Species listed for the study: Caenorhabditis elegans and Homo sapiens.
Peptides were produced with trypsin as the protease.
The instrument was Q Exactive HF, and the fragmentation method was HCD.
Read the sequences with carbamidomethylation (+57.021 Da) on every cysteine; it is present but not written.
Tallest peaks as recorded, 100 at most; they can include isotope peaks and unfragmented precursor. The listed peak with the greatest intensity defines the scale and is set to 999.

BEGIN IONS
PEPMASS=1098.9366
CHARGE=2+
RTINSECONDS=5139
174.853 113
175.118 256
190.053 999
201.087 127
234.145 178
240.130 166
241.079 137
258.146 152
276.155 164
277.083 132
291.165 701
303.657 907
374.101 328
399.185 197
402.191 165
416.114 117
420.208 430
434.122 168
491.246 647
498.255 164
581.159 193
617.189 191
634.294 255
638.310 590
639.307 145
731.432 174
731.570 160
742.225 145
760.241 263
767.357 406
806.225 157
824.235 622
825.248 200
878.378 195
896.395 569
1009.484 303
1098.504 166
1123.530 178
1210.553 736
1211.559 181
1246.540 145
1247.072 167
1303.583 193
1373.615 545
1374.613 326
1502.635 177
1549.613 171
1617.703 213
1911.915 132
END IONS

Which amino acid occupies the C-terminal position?
It is lysine (K).

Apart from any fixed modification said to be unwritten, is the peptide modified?
Yes, this peptide carries acetylation on the N-terminus, oxidation on M1 and oxidation on M4.

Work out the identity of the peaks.
y2 234.145
y3 291.165
y4 420.208
y5 491.246
y6 638.310
y7 767.357
y8 896.395
y9 1009.484
y10 1123.530
y11 1210.553
y12 1373.615
b1 190.053
b3 434.122
b4 581.159
b6 824.235
y4-H2O 402.191
y8-H2O 878.378
b3-H2O 416.114
b6-CH4SO 760.241
b6-H2O 806.225
int. AE 201.087
y11 iso1 1211.559
y12 iso1 1374.613

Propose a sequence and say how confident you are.
[Acetyl]-M[Oxidation]EDM[Oxidation]NEYSNIEEFAEGSK
ID confidence: 90%

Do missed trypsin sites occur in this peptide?
No missed sites.

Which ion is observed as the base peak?
What appears at m/z 190.053 is b1, namely the first residue (M), charge 1+.